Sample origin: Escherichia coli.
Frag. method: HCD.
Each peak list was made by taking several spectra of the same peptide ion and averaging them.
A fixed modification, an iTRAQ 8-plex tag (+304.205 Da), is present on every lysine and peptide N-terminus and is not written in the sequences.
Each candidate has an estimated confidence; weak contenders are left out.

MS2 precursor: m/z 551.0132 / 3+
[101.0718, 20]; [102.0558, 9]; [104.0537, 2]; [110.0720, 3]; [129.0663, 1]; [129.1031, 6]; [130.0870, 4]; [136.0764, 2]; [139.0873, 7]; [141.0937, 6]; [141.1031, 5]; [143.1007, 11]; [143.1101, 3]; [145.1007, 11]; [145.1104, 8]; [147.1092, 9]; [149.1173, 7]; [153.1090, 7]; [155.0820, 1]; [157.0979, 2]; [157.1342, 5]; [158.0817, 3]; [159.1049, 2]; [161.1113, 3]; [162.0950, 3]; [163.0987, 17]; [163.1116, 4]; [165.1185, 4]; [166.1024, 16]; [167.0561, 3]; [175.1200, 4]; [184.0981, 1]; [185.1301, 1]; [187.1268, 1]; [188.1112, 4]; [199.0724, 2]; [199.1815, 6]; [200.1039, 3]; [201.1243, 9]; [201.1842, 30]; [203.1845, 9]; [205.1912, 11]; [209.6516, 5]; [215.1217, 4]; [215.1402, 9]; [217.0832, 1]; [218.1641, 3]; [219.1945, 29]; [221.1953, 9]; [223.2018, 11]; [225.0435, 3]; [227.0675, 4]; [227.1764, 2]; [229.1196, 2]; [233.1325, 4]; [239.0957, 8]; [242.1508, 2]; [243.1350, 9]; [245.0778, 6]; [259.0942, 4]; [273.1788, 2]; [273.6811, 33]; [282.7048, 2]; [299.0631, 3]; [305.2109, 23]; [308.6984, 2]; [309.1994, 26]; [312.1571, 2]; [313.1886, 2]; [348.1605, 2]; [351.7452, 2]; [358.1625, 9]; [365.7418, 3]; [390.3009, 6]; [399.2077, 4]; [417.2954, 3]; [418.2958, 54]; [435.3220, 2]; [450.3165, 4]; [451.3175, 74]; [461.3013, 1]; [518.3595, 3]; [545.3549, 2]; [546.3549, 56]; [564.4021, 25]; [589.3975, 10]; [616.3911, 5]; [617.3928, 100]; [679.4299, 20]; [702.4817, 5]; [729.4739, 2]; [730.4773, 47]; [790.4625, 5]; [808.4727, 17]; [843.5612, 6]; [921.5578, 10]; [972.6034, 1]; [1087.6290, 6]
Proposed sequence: IQAIIEDIK - very strong
Calculated mass: 1650.0177 Da | Organism: Escherichia coli
Assigned peaks: 451.3175 is y1 +K, 564.4021 is y2 +I, 282.7048 is y2(2+), 679.4299 is y3 +D, 808.4727 is y4 +E, 921.5578 is y5 +I, 418.2958 is b1 +I, 546.3549 is b2 +Q, 617.3928 is b3 +A, 730.4773 is b4 +I, 843.5612 is b5 +I, 972.6034 is b6 +E, 1087.6290 is b7 +D, 790.4625 is y4-18, 390.3009 is a1, 518.3595 is a2, 589.3975 is a3, 702.4817 is a4, 157.1342 is internal-AI-28, 185.1301 is internal-AI, 199.1815 is internal-II-28, 200.1039 is internal-QA, 201.1243 is internal-DI-28, 215.1402 is internal-IE-28, 217.0832 is internal-ED-28, 227.0675 is internal-ED-18, 227.1764 is internal-II, 229.1196 is internal-DI, 243.1350 is internal-IE, 245.0778 is internal-ED, 313.1886 is internal-QAI, 358.1625 is internal-IED, 101.0718 is Q immonium, 102.0558 is E immonium, 305.2109 is whole tag